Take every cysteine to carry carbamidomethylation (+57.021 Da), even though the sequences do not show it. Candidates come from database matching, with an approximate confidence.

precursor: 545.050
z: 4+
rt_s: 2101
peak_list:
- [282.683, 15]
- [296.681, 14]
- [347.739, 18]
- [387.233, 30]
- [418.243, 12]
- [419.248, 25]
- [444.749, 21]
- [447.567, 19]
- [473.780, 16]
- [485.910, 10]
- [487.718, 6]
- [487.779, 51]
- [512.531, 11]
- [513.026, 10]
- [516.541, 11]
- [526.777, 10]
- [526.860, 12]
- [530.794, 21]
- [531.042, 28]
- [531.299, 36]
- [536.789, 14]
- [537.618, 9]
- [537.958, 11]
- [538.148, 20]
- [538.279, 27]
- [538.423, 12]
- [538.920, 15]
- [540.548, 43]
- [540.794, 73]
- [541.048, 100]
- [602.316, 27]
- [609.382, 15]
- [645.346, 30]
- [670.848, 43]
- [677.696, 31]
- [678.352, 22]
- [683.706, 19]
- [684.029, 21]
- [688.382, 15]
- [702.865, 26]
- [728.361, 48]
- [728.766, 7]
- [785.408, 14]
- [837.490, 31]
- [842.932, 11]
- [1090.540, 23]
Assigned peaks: y3 +RDK at 418.243, y5(2+) +K(gg)L at 387.233, y6(2+) +D at 444.749, y8 +SD at 1090.540, y9(2+) +L at 602.316, y10(2+) +H at 670.848, y10(3+) at 447.567, y11(2+) +D at 728.361, y11(3+) at 485.910, b5 at 609.382, b7 +ID at 837.490, b7(2+) at 419.248, b8(2+) +H at 487.779, b11(2+) +LSD at 645.346, b12(2+) +D at 702.865, b16(3+) at 677.696, b5-NH3(2+) at 296.681, prec-H2O(4+) at 540.548, prec-NH3(4+) at 540.794, prec-NH3(4+)+i at 541.048
Assignment: RKPLNIDHLSDDK(gg)LRDK [strong]; alternatively RKPLNIDHLSDDKLRDK(gg) [very weak]
The doubt is over which residue is modified.
Mods: a diglycine remnant of ubiquitin on K13
Calculated mass: 2176.1713 Da
Explained intensity: 62%
Bond coverage: 9 of 16
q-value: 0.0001
Protein's organism: Mus musculus

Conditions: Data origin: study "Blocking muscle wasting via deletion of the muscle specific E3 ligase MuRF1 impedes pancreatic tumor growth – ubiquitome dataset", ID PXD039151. Sample from Mus musculus. Experimental condition: material: tibialis anterior muscle (pooled); extract: diGly (K-ε-GG) ubiquitin remnant peptide enrichment. Digestion was done with trypsin. Spectra were acquired by HCD fragmentation; the instrument was Orbitrap Fusion Lumos.